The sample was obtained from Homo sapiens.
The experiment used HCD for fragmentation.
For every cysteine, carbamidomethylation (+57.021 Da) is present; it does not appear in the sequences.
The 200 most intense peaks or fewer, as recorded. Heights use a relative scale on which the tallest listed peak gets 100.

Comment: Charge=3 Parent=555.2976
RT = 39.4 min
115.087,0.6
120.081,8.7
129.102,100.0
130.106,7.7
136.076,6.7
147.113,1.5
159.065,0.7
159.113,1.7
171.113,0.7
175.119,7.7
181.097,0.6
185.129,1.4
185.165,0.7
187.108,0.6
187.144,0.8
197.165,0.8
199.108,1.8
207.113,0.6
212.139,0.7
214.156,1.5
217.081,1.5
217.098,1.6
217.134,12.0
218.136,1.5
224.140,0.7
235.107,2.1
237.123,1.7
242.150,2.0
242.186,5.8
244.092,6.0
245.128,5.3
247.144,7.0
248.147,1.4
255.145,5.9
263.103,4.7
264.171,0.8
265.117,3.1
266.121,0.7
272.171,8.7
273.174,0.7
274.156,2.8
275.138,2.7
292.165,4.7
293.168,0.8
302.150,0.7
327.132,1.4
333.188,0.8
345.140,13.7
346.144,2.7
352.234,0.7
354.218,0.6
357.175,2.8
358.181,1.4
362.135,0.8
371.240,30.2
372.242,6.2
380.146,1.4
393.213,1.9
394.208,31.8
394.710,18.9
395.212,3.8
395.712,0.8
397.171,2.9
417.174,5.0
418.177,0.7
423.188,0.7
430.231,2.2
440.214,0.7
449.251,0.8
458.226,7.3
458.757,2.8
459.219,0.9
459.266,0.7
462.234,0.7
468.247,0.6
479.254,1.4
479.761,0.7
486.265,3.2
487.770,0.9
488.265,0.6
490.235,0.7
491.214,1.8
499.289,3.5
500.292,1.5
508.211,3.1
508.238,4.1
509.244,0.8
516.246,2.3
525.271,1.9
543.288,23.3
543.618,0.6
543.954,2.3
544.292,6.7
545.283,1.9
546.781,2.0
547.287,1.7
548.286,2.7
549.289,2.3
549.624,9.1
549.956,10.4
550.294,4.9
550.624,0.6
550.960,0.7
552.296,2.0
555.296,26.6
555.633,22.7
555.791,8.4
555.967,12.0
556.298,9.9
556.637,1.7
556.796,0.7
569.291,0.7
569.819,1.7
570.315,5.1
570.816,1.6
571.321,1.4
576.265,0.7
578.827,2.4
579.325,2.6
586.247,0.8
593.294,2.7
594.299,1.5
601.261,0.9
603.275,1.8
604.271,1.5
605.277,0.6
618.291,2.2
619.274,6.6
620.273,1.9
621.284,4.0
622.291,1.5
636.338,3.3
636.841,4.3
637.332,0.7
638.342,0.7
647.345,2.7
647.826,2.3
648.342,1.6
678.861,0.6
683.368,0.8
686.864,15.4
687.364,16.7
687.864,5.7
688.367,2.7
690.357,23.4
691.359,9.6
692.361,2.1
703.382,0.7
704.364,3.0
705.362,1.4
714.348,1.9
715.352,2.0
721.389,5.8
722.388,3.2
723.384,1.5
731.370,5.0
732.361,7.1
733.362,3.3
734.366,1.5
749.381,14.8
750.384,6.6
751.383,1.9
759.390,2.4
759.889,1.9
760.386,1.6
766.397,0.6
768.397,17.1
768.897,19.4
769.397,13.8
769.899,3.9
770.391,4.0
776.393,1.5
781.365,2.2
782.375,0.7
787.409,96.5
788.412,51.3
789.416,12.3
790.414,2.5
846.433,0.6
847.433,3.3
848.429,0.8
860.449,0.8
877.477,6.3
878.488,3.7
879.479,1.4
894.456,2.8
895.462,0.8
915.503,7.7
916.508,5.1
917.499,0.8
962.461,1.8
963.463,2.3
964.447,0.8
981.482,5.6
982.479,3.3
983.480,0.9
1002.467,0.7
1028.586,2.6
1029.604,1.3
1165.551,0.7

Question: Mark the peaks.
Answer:
y1: 175.12
y2: 272.17
y3: 371.24
y4: 486.27
y5: 543.29
y6: 690.36
y7: 787.41
y7++: 394.21
y8: 915.50
y9: 1028.59
y10++: 578.83
y11++: 636.34
y12++: 686.86
y13++: 768.40
b2: 292.17
b3: 393.21
b4: 508.24
b6: 749.38
b7: 877.48
b8++: 487.77
y2-NH3: 255.15
y8-H2O++: 449.25
y10-H2O++: 569.82
y10-NH3++: 570.32
y13-H2O++: 759.39
b2-H2O: 274.16
b2-NH3: 275.14
b4-NH3: 491.21
b5-H2O: 618.29
b5-NH3: 619.27
b6-H2O: 731.37
b6-NH3: 732.36
b7-NH3: 860.45
b8-NH3++: 479.25
b9-H2O++: 552.30
a2: 264.17
a6: 721.39
precursor-NH3+++: 549.62
precursor+++: 555.30
internal QL-CO: 214.16
internal TD: 217.08
internal PF-CO: 217.13
internal YT-CO: 237.12
internal QL: 242.15
internal LK: 242.19
internal DQ: 244.09
internal PF: 245.13
internal YT: 265.12
internal PFG: 302.15
internal TDQ-H2O: 327.13
internal TDQ: 345.14
internal DQL: 357.18
internal YTD-H2O: 362.14
internal YTD: 380.15
internal PFGD: 417.17
internal TDQL: 458.23
internal PFGDV: 516.25
imm. F: 120.08
imm. Y: 136.08
internal PF-CO M+1: 218.14
internal YT M+1: 266.12
y2 M+1: 273.17
b2 M+1: 293.17
internal TDQ M+1: 346.14
internal DQL M+1: 358.18
y3 M+1: 372.24
y7++ M+1: 394.71
y7++ M+2: 395.21
y7++ M+3: 395.71
internal PFGD M+1: 418.18
b4 M+1: 509.24
y5 M+1: 544.29
precursor-NH3+++ M+1: 549.96
precursor-NH3+++ M+2: 550.29
precursor-NH3+++ M+3: 550.62
precursor+++ M+1: 555.63
precursor+++ M+2: 555.97
precursor+++ M+3: 556.30
y10-NH3++ M+1: 570.82
y10-NH3++ M+2: 571.32
y10++ M+1: 579.33
b5-NH3 M+1: 620.27
y11++ M+1: 636.84
y12++ M+1: 687.36
y12++ M+2: 687.86
y12++ M+3: 688.37
y6 M+1: 691.36
y6 M+2: 692.36
a6 M+1: 722.39
b6-NH3 M+1: 733.36
b6-NH3 M+2: 734.37
b6 M+1: 750.38
b6 M+2: 751.38
y13-H2O++ M+1: 759.89
y13-H2O++ M+2: 760.39
y13++ M+1: 768.90
y13++ M+2: 769.40
y13++ M+3: 769.90
y7 M+1: 788.41
y7 M+2: 789.42
y7 M+3: 790.41
b7 M+1: 878.49
y8 M+1: 916.51

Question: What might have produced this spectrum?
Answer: KYTDQLKPFGDVPR
ID confidence: 99%